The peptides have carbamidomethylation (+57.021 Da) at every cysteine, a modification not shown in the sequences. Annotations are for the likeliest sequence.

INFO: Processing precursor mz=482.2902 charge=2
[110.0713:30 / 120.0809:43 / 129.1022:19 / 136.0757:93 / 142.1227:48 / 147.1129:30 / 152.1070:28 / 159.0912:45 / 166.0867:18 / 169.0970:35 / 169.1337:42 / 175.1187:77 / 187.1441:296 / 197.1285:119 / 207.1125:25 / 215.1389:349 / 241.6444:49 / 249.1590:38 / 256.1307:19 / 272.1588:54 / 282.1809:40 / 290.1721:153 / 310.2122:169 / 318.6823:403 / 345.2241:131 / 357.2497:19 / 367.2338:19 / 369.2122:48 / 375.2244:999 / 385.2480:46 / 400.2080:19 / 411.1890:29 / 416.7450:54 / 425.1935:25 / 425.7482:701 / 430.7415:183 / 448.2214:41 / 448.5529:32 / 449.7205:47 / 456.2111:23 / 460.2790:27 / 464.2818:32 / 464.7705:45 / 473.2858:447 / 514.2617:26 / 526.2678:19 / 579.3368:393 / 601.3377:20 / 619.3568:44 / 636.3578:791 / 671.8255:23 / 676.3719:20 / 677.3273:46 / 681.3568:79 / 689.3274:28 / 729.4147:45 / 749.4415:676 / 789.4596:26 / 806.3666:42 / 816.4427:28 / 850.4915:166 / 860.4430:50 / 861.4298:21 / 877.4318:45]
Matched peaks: y1 +R (175.1187) | y3 +GI (345.2241) | y4^2+ +H (241.6444) | y5 +P (579.3368) | y5^2+ (290.1721) | y6 +G (636.3578) | y6^2+ (318.6823) | y7 +L (749.4415) | y7^2+ (375.2244) | y8 +T (850.4915) | y8^2+ (425.7482) | b2 +LT (215.1389) | b4 +LG (385.2480) | b6 +PH (619.3568) | b7 +G (676.3719) | b8 +I (789.4596) | y8-H2O^2+ (416.7450) | b2-H2O (197.1285) | b3-H2O (310.2122) | b4-H2O (367.2338) | b5-H2O (464.2818) | a2 (187.1441) | a4 (357.2497) | precursor-H2O^2+ (473.2858) | internal TLG (272.1588) | internal TLGP (369.2122) | Imm-H (110.0713)
Candidates, best first:
* LTLGPHGIR (0.99)
Calculated monoisotopic mass: 962.5661 Da | Matched intensity: 81% | Cleavages seen: 8 of 8 | Stretches of unproven order: none

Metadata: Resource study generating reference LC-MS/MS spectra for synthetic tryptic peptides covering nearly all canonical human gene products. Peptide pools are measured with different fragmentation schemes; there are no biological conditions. Sample details: run type: standard. These are HCD spectra. Sample: chemically synthesised peptides.